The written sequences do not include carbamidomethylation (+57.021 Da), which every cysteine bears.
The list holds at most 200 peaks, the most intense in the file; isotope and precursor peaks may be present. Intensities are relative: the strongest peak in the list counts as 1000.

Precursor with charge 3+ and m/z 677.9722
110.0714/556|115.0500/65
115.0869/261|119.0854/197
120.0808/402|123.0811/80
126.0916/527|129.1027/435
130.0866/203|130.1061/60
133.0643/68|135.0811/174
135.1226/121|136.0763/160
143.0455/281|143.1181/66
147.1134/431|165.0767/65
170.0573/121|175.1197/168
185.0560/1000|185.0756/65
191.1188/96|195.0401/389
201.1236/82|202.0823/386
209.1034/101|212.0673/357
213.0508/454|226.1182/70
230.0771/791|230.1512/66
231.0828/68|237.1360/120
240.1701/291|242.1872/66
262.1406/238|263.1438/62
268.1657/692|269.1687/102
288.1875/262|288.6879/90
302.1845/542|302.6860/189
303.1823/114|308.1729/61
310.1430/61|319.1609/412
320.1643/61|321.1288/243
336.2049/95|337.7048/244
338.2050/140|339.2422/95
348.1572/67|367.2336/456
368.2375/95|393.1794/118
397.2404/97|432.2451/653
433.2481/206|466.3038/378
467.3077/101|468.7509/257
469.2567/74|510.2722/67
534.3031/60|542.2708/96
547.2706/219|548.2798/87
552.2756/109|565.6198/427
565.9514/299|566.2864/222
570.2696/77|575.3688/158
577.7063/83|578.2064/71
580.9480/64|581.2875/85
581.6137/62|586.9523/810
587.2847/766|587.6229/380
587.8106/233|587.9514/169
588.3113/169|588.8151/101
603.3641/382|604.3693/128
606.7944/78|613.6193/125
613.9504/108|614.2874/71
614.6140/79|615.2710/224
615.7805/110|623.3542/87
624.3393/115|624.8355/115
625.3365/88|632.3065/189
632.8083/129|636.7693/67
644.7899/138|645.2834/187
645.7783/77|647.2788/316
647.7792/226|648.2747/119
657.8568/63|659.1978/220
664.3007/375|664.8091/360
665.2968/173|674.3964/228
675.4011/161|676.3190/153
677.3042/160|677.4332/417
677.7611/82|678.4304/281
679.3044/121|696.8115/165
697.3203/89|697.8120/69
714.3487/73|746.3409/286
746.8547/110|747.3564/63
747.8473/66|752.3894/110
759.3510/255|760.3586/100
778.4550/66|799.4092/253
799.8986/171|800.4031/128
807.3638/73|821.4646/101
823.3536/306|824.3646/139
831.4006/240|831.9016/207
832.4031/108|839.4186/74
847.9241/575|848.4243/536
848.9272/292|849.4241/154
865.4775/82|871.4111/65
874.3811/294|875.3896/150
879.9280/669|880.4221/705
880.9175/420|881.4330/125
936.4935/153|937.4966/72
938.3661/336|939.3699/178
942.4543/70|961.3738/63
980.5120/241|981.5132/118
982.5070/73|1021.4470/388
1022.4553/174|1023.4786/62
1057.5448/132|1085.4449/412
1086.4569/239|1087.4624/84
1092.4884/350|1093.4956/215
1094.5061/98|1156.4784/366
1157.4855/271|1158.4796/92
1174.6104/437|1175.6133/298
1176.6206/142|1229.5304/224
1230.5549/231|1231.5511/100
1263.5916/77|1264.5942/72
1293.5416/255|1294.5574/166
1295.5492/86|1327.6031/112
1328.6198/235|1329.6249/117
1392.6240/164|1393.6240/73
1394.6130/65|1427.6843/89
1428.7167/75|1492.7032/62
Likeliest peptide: DNPK[Malonyl]VVHAFDM[Oxidation]EDLGDK (confidence 99%)
Calculated mass: 2030.8891 Da; Cleavages seen: 14 of 16; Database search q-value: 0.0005; From protein: CDGSH iron-sulfur domain-containing protein 1 (Cisd1, Q91WS0); Residues: 52-68; Precursor neutral mass: 2030.895 Da
Fragment annotation: 230.0771 b2+, 432.2451 y4+, 110.0714 Imm-H, 213.0508 b2-NH3+, 129.1027 y1-H2O+, 147.1134 y1+, 319.1609 y3+, 1085.4449 y9+, 120.0808 Imm-F, 1021.4470 y9-CH4SO+, 202.0823 a2+, 1156.4784 y10+, 664.8091 y12-CH4SO++, 212.0673 b2-H2O+, 1092.4884 y10-CH4SO+, 938.3661 y8+, 647.2788 y11++, 823.3536 y7+, 874.3811 y8-CH4SO+, 746.3409 y13++, 1157.4855 y10+ iso1, 759.3510 y7-CH4SO+, 1293.5416 y11+, 1086.4569 y9+ iso1, 262.1406 y2+, 1328.6198 y12-CH4SO+, 647.7792 y11++ iso1, 615.2710 y11-CH4SO++, 547.2706 y5+, 1093.4956 y10-CH4SO+ iso1, 433.2481 y4+ iso1, 130.0866 y1-NH3+, 939.3699 y8+ iso1, 1022.4553 y9-CH4SO+ iso1, 696.8115 y12++, 1392.6240 y12+, 676.3190 y6+, 875.3896 y8-CH4SO+ iso1, 824.3646 y7+ iso1, 1329.6249 y12-CH4SO+ iso1, 760.3586 y7-CH4SO+ iso1, 1094.5061 y10-CH4SO+ iso2, 336.2049 int(VVH), 1158.4796 y10+ iso2, 1427.6843 y13-CH4SO+, 1087.4624 y9+ iso2, 1393.6240 y12+ iso1, 714.3487 y13-CH4SO++, 231.0828 b2+ iso1, 263.1438 y2+ iso1, 308.1729 int(VHA), 320.1643 y3+ iso1, 130.1061 y1-H2O+ iso1

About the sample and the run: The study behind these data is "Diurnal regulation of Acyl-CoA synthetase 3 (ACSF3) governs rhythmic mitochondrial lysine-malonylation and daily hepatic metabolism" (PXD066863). The specimen is from Mus musculus. Recorded for this sample: material: liver; genotype: Acsf3 knockdown (sh-Acsf3); time: 21 hour; extract: anti-malonyl-lysine antibody enrichment; spike-in: heavy SILAC liver reference mix. Digestion enzyme: trypsin. Precursors were fragmented using HCD; instrument: Orbitrap Exploris 480.